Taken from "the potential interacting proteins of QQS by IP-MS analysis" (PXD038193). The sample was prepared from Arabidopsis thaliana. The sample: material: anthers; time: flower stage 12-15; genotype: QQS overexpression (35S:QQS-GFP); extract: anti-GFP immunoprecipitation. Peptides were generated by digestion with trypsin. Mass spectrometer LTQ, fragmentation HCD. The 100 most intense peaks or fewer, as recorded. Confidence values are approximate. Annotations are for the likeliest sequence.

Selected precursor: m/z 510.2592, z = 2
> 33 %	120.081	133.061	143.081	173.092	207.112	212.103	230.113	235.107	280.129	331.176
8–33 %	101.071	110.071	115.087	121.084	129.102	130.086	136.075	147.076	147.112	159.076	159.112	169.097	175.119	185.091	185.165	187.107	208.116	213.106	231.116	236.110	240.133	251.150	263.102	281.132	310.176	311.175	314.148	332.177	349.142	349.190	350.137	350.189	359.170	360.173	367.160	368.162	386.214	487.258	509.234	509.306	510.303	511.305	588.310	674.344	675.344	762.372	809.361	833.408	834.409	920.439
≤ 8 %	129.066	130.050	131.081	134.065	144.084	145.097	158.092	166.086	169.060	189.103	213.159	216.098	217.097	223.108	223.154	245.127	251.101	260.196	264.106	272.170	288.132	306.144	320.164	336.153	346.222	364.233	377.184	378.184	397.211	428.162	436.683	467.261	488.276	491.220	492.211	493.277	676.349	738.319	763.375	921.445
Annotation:
y8: 833.408
y7: 762.372
y6: 675.344
b3-H2O: 240.133
b2-H2O: 169.097
b2: 187.107
a2: 159.112
y9: 920.439
y1: 175.119
y3: 386.214
y5: 588.310
y4: 487.258
y8 isotope: 834.409
y9 isotope: 921.445
y7 isotope: 763.375
y6 isotope: 676.349
y1-NH3: 158.092
Ranking: {"VSASSTTPNR": 0.99}
Chemical formula: C40H70N14O17
Monoisotopic mass: 1018.5043 Da
Error: -0.5 ppm
Backbone bonds with an ion: 8 of 9
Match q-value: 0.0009
Residues the ladder does not order: P8-N9